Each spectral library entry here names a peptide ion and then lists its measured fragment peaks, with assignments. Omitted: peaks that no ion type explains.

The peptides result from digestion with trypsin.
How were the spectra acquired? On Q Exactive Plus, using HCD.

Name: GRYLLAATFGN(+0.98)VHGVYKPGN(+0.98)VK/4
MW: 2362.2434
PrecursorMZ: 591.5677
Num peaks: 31
173.055 120 int. GN(+0.98)
173.091 147 int. AT
185.127 171 int. LA
221.127 342 int. TF-CO
246.180 854 y2
249.121 119 int. TF
270.106 138 int. PGN(+0.98)
320.122 140 int. FGN(+0.98)
462.283 113 a4
490.275 456 b4
515.280 569 y5
550.298 298 y10^2
599.830 154 y11^2
600.332 155 y11^2 isotope
603.361 618 b5
643.380 130 y6
674.395 999 b6
685.853 453 y13^2
701.368 129 b13^2
745.433 779 b7
759.388 379 y14^2
801.404 159 y15-NH3^2
806.439 202 y7
809.910 236 y15^2
828.466 499 b8-H2O
846.481 464 b8
962.526 488 y9
965.556 133 a9
993.546 151 b9
1050.568 155 b10
1099.586 157 y10
Probability correct: 0.98

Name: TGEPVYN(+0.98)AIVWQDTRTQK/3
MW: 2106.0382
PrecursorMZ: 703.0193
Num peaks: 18
147.112 839 y1
159.075 999 b2
159.090 731 immonium W
288.117 336 b3
350.131 334 int. YN(+0.98)A
475.217 270 int. PVYN(+0.98)
546.252 486 int. PVYN(+0.98)A
633.368 385 y5
659.338 296 int. PVYN(+0.98)AI
673.353 231 y11^2
730.875 241 y12^2
748.389 304 y6
812.404 642 y13^2
861.940 226 y14^2
876.456 863 y7
910.465 452 y15^2
1062.525 983 y8
1161.595 774 y9
Probability correct: 0.98

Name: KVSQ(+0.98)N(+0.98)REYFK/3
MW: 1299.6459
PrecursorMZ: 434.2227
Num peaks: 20
101.108 52 a1
102.055 89 immonium E
112.087 53 immonium R-NH3
120.081 363 immonium F
129.102 999 y1-H2O
130.086 342 y1-NH3
136.076 228 immonium Y
147.113 392 y1
211.143 37 b2-NH3
294.179 59 y2
371.694 39 y5^2
414.200 30 b7-NH3^2
422.712 30 b7^2
428.547 44 p-NH3^3
429.216 80 y6^2
457.247 43 y3
537.247 290 y8^2
586.780 175 y9^2
986.455 30 y7
1073.488 82 y8
Probability correct: 0.99